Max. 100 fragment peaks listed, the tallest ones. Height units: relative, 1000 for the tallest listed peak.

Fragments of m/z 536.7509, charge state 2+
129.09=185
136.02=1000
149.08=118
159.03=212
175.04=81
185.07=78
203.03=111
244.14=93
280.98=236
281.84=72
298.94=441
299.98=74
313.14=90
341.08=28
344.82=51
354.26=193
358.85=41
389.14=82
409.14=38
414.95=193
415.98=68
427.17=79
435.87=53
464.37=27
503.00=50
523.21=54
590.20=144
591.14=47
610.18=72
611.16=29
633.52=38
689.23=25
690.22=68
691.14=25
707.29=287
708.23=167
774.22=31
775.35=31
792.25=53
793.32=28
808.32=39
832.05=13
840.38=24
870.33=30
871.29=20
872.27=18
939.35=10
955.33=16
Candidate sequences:
#1 SDYPSKNYV	0.99
Chemical formula: C48H69N11O17; Calculated mass: 1071.4873 Da; Precursor mass error: -0.0 ppm; Matched intensity: 54%; Backbone bonds with an ion: 6 of 8
What each peak is: 136.02 immonium Y, 175.04 a(2), 185.07 b(2)-H2O, 203.03 b(2), 280.98 y(2), 354.26 y(6)++, 435.87 y(7)++, 523.21 y(4), 610.18 y(5), 611.16 y(5) iso1, 689.23 y(6)-H2O, 690.22 y(6)-NH3, 691.14 y(6)-NH3 iso1, 707.29 y(6), 708.23 y(6) iso1, 774.22 b(7)-H2O, 792.25 b(7), 793.32 b(7) iso1, 870.33 y(7), 871.29 y(7) iso1, 955.33 b(8)

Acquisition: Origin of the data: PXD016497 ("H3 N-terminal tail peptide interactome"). organism=Xenopus laevis. Sample details: material: egg extract; extract: biotinylated H3.3 N-terminal tail peptide pull-down, streptavidin beads. The protease used was trypsin. Spectra from Orbitrap Fusion, fragmentation method HCD. The fragment scans are low resolution (about ±0.5 m/z).